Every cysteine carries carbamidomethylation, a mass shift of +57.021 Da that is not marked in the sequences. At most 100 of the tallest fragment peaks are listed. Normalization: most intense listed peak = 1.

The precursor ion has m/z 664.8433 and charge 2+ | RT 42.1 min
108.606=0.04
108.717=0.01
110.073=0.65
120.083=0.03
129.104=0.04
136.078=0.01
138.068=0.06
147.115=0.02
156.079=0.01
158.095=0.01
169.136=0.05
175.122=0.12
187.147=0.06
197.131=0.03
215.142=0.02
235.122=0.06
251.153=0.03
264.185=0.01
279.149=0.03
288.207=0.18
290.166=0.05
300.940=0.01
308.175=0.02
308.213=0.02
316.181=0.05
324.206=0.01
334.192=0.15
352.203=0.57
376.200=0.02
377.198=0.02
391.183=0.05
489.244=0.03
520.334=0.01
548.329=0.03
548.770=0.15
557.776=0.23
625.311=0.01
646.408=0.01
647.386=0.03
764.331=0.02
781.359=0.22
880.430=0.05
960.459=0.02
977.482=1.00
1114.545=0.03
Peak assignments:
175.122: y1+
377.198: y3+
781.359: y6+
391.183: y6++
880.430: y7+
977.482: y8+
489.244: y8++
1114.545: y9+
557.776: y9++
215.142: b2+
352.203: b3+
548.329: b5+
158.095: y1-NH3+
764.331: y6-NH3+
960.459: y8-NH3+
197.131: b2-H2O+
334.192: b3-H2O+
187.147: a2+
324.206: a3+
520.334: a5+
235.122: internal-HP
251.153: internal-LH
110.073: immonium H
120.083: immonium F
Leading candidate: TLHPVPCFAMR (confidence 0.99)
Monoisotopic mass: 1327.6529 Da
Share of listed intensity explained: 81%
Cleavages seen: 6 of 10
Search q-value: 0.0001
Precursor neutral mass: 1327.672 Da
Order taken from the database: T1-L2, P6-F8, A9-M10

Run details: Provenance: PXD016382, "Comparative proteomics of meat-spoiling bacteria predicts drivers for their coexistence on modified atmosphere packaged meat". Cells lysed in 8 M urea by bead beating, reduced (DTT), alkylated (chloroacetamide), trypsin digested, desalted; nanoLC C18 50 min gradient on Q Exactive HF-X, DDA, HCD, positive mode, label-free quantification. The sample: material: bacterial cells; medium: meat simulation medium; time: exponential growth phase. For digestion, trypsin was used. Setup: Q Exactive HF-X, HCD.